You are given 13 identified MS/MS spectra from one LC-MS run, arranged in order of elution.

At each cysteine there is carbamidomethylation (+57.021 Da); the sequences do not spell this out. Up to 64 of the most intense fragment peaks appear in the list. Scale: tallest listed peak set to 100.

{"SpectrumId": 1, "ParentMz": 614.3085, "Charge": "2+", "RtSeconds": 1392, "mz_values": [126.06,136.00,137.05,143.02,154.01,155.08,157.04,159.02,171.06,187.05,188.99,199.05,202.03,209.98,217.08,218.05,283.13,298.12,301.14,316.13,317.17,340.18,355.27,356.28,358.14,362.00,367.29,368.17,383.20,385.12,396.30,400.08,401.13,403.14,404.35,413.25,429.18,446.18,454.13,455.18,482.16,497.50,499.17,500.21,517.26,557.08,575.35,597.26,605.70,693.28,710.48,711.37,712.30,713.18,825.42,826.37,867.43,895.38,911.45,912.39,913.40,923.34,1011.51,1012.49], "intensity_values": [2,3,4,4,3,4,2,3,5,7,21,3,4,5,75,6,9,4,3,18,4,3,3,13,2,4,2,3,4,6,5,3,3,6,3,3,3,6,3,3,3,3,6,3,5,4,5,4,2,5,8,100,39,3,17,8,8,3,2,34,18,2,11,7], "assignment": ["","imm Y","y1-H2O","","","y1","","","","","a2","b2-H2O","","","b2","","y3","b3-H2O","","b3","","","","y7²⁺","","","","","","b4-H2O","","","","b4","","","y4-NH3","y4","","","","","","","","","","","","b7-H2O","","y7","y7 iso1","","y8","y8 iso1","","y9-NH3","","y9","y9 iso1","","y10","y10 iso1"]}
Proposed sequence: SEVSNPPAYGAK(+8)
Posterior probability: 0.99
Formula: C47[13C]6H82N12[15N]2O19
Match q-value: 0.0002
Order taken from the database: S1-E2, P6-A8, G10-A11

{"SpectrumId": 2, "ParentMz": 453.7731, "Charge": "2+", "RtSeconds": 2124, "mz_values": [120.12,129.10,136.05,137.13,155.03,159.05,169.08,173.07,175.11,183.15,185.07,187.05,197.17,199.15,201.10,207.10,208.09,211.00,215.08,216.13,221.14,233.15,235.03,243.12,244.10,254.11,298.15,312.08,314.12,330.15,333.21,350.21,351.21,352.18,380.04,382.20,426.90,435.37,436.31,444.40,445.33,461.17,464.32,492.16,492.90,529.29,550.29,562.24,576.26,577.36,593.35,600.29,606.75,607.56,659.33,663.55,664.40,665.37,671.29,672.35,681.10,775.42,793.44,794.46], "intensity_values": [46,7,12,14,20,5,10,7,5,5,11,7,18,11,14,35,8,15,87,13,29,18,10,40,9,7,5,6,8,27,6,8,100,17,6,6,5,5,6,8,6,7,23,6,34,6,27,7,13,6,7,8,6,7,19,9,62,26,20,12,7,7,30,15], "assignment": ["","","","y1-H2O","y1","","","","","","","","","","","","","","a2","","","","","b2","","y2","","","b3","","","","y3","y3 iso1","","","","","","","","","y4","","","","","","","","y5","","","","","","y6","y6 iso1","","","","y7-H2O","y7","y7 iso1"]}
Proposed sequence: LEAEIPVK(+8)
Posterior probability: 0.99
Formula: C35[13C]6H71N7[15N]2O13
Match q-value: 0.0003
Order taken from the database: none

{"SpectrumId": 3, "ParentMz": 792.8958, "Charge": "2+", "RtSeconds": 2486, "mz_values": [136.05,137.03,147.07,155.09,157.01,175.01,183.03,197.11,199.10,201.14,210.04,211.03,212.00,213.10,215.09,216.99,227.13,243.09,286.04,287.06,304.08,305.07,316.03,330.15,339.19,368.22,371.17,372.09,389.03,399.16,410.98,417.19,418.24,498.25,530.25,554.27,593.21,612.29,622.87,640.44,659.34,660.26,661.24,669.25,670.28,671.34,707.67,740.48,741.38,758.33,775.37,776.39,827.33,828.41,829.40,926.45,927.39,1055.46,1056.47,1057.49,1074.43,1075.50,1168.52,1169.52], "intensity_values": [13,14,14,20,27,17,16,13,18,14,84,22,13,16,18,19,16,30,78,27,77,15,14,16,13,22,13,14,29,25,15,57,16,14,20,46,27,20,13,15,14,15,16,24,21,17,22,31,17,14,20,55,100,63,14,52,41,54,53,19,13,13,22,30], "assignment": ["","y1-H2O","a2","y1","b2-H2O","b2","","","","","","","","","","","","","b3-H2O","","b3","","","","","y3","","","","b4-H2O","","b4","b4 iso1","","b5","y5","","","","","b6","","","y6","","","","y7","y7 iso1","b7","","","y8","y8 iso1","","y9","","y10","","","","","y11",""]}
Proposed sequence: SSEILEVSADGENVK(+8)
Posterior probability: 0.99
Formula: C59[13C]6H109N15[15N]2O28
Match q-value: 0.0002
Order taken from the database: G11-E12, N13-V14

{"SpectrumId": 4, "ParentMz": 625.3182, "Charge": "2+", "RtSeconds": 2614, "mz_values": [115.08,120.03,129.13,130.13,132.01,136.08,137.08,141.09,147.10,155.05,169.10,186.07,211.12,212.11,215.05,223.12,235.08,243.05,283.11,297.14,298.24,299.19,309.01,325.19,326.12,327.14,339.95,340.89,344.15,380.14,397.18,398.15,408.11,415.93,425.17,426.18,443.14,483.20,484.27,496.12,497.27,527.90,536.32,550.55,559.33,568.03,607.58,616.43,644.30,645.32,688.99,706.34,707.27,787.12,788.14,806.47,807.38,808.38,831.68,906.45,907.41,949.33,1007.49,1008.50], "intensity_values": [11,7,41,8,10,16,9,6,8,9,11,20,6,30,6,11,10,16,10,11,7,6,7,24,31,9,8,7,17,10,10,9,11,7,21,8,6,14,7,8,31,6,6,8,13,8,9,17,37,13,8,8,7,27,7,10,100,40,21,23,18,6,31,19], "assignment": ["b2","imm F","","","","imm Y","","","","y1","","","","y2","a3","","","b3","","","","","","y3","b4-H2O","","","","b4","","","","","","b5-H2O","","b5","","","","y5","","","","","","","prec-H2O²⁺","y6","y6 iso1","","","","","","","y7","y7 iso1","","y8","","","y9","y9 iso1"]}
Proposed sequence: GGQTVYFGDIGK(+8)
Posterior probability: 0.99
Formula: C50[13C]6H84N12[15N]2O18
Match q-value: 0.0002
Order taken from the database: G8-D9

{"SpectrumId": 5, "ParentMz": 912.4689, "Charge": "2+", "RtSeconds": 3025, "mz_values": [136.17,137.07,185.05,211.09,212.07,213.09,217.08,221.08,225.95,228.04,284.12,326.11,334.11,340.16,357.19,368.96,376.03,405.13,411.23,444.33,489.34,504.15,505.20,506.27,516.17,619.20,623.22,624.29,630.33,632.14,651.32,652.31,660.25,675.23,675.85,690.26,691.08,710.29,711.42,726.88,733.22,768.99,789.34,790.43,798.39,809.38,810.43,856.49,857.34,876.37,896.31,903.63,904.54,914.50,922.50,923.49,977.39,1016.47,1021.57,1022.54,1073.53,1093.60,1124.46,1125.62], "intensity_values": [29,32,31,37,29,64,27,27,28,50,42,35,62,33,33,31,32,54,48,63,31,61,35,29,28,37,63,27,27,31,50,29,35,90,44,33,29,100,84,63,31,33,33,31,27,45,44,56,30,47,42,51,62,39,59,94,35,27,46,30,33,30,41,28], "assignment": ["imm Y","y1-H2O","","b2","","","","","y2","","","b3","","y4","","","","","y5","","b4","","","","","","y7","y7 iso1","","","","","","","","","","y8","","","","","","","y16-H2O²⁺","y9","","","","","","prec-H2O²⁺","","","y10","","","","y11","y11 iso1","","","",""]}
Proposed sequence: IPDYQDAVIVSPDAGGAK(+8)
Posterior probability: 0.99
Formula: C74[13C]6H126N18[15N]2O28
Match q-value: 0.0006
Order taken from the database: I1-P2, Q5-A7, P12-D13, A17-K18

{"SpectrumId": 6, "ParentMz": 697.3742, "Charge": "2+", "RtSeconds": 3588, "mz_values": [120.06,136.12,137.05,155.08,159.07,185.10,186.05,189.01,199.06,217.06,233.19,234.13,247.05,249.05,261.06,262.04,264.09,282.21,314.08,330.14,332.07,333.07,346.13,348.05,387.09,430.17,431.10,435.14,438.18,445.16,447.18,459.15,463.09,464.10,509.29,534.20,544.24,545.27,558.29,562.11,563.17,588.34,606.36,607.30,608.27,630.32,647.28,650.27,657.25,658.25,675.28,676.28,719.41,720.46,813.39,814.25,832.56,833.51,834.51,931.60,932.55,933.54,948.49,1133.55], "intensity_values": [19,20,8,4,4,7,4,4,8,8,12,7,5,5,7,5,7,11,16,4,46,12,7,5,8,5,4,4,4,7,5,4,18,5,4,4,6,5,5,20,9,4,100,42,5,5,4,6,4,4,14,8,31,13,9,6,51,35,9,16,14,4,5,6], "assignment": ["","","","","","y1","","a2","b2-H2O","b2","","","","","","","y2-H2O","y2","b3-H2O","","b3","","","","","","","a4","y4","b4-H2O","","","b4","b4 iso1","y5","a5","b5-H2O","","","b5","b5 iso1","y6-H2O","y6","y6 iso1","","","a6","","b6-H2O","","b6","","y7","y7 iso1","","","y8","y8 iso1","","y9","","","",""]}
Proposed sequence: DTDMVLIPAGVPR(+10)
Posterior probability: 0.99
Formula: C54[13C]6H102N12[15N]4O19S
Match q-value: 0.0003
Order taken from the database: D1-T2, G10-V11

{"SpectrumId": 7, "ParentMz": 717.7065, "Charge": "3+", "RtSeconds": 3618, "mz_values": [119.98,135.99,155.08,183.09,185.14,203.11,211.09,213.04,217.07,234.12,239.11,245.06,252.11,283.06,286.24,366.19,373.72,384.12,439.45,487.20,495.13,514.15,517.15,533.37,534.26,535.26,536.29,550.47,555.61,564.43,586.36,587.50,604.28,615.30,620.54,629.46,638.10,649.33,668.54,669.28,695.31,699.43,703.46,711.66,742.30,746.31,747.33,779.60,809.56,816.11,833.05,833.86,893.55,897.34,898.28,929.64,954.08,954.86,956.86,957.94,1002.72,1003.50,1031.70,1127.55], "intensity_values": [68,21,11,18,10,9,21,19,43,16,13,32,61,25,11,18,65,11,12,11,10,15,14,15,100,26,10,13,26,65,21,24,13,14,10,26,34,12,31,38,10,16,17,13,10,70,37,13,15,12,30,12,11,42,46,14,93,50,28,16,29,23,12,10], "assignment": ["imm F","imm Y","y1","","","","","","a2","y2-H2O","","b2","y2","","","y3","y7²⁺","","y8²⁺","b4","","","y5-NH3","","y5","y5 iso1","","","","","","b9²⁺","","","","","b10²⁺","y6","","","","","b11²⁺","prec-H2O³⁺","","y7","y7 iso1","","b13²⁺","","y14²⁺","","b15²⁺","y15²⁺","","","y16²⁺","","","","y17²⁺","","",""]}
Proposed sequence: FPLEIR(+10)PFYTMPDPANPK(+8)
Posterior probability: 0.99
Formula: C89[13C]12H149N17[15N]6O26S
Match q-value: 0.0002
Order taken from the database: I5-Y9, P14-A15

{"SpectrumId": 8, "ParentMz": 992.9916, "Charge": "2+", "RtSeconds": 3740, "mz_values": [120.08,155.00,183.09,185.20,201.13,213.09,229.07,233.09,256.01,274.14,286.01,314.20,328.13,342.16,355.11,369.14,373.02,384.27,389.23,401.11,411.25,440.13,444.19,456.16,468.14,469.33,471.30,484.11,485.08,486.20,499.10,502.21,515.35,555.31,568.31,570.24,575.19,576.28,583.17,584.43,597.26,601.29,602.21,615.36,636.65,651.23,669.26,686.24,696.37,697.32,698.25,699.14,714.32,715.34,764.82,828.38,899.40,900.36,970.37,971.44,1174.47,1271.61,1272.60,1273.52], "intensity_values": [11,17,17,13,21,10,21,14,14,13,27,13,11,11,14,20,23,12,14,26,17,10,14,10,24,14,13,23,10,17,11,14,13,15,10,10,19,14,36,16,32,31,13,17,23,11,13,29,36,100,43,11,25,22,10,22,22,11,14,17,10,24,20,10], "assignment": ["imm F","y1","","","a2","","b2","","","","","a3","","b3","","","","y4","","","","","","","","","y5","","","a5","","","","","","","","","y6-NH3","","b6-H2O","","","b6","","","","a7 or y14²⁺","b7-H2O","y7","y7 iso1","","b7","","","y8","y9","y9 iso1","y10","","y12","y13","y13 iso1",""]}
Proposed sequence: IDLGDTVPGFAAMPESAASK(+8)
Posterior probability: 0.99
Formula: C80[13C]6H137N19[15N]2O30S
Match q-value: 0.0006
Order taken from the database: I1-D2, G4-T6, G9-F10, P14-E15, A17-S19

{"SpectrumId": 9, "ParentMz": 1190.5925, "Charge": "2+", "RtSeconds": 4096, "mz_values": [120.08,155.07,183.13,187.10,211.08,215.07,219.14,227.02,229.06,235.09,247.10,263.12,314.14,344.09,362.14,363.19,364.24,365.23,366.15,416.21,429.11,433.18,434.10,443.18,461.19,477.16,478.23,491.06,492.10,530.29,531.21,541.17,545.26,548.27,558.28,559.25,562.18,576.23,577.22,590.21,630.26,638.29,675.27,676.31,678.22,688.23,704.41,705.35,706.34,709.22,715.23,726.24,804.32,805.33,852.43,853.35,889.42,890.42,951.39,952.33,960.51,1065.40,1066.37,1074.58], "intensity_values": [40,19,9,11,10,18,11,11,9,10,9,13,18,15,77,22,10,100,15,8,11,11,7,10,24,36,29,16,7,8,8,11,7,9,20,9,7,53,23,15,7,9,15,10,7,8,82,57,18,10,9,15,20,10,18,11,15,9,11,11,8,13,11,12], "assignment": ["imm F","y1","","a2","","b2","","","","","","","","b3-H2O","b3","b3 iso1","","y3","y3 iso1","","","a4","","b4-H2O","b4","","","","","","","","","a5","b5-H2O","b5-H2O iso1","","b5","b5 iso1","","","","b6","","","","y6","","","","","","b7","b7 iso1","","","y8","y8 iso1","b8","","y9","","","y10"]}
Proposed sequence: VDFVDVEFPEENAGQPEIPLK(+8)
Posterior probability: 0.99
Formula: C102[13C]6H162N22[15N]2O36
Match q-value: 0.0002
Order taken from the database: V1-D2, P9-E11, G14-Q15, P16-I18, P19-L20

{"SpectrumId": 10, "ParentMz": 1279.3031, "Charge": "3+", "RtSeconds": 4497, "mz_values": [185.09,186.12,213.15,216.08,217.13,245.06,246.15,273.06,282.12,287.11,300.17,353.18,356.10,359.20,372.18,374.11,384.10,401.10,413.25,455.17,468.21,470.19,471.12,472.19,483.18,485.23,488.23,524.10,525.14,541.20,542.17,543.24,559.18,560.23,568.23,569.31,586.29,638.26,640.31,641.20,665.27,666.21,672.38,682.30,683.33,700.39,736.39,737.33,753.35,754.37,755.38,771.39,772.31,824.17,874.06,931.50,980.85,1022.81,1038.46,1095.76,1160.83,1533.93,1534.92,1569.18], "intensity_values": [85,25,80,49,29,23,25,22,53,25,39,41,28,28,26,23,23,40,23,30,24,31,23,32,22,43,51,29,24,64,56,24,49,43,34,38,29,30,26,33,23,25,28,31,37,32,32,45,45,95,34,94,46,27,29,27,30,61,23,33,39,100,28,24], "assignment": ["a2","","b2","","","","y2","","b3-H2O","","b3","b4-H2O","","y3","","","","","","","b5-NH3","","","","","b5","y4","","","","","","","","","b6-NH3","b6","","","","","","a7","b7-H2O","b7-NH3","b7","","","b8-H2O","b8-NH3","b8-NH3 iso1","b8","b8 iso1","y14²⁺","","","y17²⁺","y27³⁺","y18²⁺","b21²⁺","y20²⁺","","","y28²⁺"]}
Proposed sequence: VLSANTNAPFSVESVMNDVDVSSQLSREELEELVK
Posterior probability: 0.90
Formula: C163H267N43O61S
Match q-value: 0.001
Order taken from the database: V1-L2, A4-N5, P9-V15, M16-N17, V19-V21, S22-E31, V34-K35

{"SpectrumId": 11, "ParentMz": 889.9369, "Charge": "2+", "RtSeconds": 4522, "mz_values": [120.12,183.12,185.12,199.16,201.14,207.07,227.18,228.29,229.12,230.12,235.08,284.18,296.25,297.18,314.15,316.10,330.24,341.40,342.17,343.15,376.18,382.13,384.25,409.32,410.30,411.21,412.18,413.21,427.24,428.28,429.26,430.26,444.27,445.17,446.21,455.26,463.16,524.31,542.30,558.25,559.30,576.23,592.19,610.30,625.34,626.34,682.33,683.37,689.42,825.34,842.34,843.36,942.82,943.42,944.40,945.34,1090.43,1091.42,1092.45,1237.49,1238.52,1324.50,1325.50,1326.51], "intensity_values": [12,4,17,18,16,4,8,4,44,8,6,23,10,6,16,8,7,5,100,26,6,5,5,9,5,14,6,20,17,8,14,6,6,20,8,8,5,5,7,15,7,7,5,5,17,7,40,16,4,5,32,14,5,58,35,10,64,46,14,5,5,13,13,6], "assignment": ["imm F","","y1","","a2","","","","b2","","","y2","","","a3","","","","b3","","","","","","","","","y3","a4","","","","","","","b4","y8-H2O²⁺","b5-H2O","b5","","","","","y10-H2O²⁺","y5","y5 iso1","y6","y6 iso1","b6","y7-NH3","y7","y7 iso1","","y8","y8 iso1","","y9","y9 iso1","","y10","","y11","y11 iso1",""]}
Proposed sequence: LDLISFFTCGPDEVR(+10)
Posterior probability: 0.99
Formula: C73[13C]6H121N15[15N]4O25S
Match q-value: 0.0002
Order taken from the database: L1-D2, P11-D12

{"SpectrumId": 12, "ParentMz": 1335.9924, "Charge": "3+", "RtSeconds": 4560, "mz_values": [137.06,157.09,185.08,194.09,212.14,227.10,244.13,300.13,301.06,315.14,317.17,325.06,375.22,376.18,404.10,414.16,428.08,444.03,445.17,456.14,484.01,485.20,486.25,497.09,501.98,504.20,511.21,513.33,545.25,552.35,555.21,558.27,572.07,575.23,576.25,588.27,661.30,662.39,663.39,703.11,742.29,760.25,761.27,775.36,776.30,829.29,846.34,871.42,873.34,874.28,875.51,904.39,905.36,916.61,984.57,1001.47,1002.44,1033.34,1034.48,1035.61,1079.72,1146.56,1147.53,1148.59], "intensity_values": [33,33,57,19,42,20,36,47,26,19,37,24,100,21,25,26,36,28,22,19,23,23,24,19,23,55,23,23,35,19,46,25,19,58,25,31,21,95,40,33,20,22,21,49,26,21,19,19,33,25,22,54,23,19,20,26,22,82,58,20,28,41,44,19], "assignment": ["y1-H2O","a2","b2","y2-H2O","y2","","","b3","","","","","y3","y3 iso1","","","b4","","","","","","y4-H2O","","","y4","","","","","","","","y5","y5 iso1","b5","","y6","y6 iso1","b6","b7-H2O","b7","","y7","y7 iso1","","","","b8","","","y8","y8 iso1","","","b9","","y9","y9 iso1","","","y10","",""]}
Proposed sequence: LADQCDGLQGFLFTHSLGGGTGSGLGSLLLEELSAEYGK(+8)
Posterior probability: 0.90
Formula: C169[13C]6H273N43[15N]2O60S
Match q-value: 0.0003
Order taken from the database: L1-A2, G10-L29, G38-K39

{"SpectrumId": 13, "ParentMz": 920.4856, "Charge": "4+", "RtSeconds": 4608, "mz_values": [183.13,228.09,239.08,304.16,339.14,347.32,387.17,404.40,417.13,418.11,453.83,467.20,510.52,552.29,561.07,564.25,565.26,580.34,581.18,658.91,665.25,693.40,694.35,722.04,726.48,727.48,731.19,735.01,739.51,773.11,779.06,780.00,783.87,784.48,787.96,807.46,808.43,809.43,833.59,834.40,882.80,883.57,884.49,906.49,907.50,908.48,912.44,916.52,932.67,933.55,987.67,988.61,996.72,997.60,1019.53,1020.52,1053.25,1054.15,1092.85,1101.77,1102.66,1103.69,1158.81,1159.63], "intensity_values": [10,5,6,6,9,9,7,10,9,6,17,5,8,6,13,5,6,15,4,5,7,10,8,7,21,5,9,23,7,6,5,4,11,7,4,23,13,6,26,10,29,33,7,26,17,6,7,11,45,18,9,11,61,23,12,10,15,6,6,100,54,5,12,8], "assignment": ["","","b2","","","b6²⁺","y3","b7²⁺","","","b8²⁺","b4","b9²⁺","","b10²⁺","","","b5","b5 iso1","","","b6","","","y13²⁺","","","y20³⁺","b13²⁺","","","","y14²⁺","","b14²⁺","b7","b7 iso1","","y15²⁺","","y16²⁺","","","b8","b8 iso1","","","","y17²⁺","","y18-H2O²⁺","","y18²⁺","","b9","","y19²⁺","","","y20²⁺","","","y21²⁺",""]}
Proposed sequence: HTLDIINVLTDQNPIQVVVDAITNTGPR(+10)EDTTR(+10)
Posterior probability: 0.99
Formula: C144[13C]12H260N38[15N]8O55
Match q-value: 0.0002
Order taken from the database: H1-T2, L3-D4, D11-Q12, A21-D30, T31-R33

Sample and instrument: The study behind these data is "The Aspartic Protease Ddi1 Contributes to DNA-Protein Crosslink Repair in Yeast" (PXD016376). Taxonomy: Saccharomyces cerevisiae. The study asks whether the conserved aspartic protease Ddi1 helps repair DNA-protein crosslinks in budding yeast. Chromatin from yeast lacking WSS1 and DDI1, complemented with either wild-type DDI1 or the protease-dead ddi1-D220A and treated with hydroxyurea, was compared by SILAC proteomics. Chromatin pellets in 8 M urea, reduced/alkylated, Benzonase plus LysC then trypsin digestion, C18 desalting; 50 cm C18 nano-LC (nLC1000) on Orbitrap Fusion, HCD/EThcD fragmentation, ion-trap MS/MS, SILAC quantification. Experimental condition: material: chromatin fraction. Proteins were subjected to digestion with trypsin. Peptides were fragmented with HCD and the spectra were recorded on Orbitrap Fusion. Fragment tolerance: 0.5 m/z.